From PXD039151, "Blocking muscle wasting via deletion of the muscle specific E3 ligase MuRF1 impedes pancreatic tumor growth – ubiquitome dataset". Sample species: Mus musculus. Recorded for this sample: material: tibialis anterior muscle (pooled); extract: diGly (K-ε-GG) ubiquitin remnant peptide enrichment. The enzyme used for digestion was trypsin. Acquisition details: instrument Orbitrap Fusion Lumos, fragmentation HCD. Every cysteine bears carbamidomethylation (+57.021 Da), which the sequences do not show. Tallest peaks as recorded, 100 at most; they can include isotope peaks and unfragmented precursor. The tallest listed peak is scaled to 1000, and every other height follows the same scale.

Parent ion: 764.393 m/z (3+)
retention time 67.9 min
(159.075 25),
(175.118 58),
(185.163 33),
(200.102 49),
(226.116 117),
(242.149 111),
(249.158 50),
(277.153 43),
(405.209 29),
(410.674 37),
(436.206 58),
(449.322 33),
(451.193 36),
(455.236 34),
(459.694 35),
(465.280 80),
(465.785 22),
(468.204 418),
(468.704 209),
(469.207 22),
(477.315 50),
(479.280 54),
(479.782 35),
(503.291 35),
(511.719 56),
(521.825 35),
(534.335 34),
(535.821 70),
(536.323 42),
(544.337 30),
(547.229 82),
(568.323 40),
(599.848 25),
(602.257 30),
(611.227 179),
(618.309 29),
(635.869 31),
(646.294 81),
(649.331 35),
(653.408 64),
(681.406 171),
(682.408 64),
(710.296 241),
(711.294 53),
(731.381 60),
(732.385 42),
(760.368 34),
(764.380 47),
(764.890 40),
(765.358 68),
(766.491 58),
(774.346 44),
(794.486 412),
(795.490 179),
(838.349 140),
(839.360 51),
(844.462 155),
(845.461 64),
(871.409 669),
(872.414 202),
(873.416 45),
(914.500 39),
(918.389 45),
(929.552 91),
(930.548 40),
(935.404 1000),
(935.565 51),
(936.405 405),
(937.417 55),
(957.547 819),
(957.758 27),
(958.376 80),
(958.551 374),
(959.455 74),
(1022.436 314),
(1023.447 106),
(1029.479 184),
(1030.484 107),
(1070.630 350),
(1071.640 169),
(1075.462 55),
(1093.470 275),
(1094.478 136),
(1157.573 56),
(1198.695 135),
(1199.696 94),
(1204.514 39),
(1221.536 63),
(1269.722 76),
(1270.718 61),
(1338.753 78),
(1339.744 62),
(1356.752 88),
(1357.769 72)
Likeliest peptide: LLLHGFIYLQASPQVCM(ox)ER
How sure: secure, 99%
Other possibilities: n/a
Elemental formula: C103H163N27O28S2; Monoisotopic mass: 2290.1602 Da; Share of listed intensity explained: 84%; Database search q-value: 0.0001; Source protein: Deoxyguanosine kinase, mitochondrial (Dguok, Q9QX60); Position in protein: 184-202
Ions assigned:
y1	175.118
y3	451.193
y4	611.227
y5	710.296
y6	838.349
y7	935.404
y7 2+	468.204
y8	1022.436
y8 2+	511.719
y9	1093.470
y9 2+	547.229
y10	1221.536
b4	477.315
b5	534.335
b6	681.406
b7	794.486
b8	957.547
b8 2+	479.280
b9	1070.630
b9 2+	535.821
b10	1198.695
b10 2+	599.848
b11	1269.722
b12	1356.752
y5-CH4SO	646.294
y6-CH4SO	774.346
y6-H2O 2+	410.674
y7-CH4SO	871.409
y7-CH4SO 2+	436.206
y7-NH3 2+	459.694
y9-H2O	1075.462
y10-NH3	1204.514
y10-H2O 2+	602.257
b12-H2O	1338.753
a4	449.322
a6	653.408
a7	766.491
a8	929.552
internal-AS	159.075
internal-QA	200.102
internal-PQ	226.116
internal-LQ	242.149
internal-IY-CO	249.158
internal-IY	277.153
internal-YLQ	405.209
internal-LHGF	455.236
y7 2+ isotope	468.704
y7 2+ 2nd isotope	469.207
b8 2+ isotope	479.782
b9 2+ isotope	536.323
b6 isotope	682.408
y5 isotope	711.294
b7 isotope	795.490
y6 isotope	839.360
y7-CH4SO isotope	872.414
y7-CH4SO 2nd isotope	873.416
a8 isotope	930.548
y7 isotope	936.405
b8 isotope	958.551
y8 isotope	1023.447
b9 isotope	1071.640
y9 isotope	1094.478
b10 isotope	1199.696
b11 isotope	1270.718